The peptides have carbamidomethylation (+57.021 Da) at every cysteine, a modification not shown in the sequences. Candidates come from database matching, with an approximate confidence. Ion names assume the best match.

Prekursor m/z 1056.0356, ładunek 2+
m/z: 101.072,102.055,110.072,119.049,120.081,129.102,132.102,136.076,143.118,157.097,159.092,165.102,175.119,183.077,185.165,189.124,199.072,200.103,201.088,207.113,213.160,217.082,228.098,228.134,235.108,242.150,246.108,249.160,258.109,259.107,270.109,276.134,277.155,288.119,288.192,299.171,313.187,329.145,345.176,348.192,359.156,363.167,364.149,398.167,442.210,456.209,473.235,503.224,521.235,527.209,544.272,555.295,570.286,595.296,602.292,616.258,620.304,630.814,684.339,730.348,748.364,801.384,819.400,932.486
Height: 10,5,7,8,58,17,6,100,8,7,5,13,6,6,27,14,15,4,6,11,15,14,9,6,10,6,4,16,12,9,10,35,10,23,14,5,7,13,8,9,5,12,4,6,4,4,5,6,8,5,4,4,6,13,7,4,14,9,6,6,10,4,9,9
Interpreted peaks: 101.072 imm Q, 102.055 imm E, 120.081 imm F, 129.102 int(VG-CO), 132.102 y1, 136.076 imm Y, 157.097 int(VG), 183.077 int(EA-H2O), 185.165 int(LV-CO), 189.124 y2, 199.072 int(SE-H2O), 200.103 int(QA), 201.088 int(EA), 207.113 int(AY-CO), 213.160 int(LV), 217.082 int(SE), 228.098 int(SSA-H2O), 228.134 int(VQ), 235.108 int(AY), 242.150 int(LQ), 246.108 int(SSA), 249.160 int(YL-CO), 258.109 int(QE), 259.107 b2-NH3, 270.109 int(EAS-H2O), 276.134 b2, 277.155 int(YL), 288.119 int(EAS), 288.192 y3, 299.171 int(AVQ), 313.187 int(QAL), 329.145 int(QEA), 345.176 int(SSAV), 348.192 int(AYL), 359.156 int(ASEA), 363.167 b3, 364.149 int(EAY), 503.224 b5-H2O, 521.235 b5, 602.292 b6-H2O, 620.304 b6, 730.348 b7-H2O, 748.364 b7, 801.384 b8-H2O, 819.400 b8, 932.486 b9
Ranked matches:
- FQSSAVQALQEASEAYLVGL | confident
Mods: none; Calculated mass: 2110.0582 Da; Mass error: -0.8 ppm; Bonds covered: 10 of 19; Neutral mass: 2110.057 Da; Residues whose order the peaks leave open: F1-Q2, S4-A5, Q10-L17

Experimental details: The sample was taken from Macrostomum lignano. Sample conditions: strain: DV1. Protease: trypsin. Spectra were acquired by HCD fragmentation; the instrument was Q Exactive.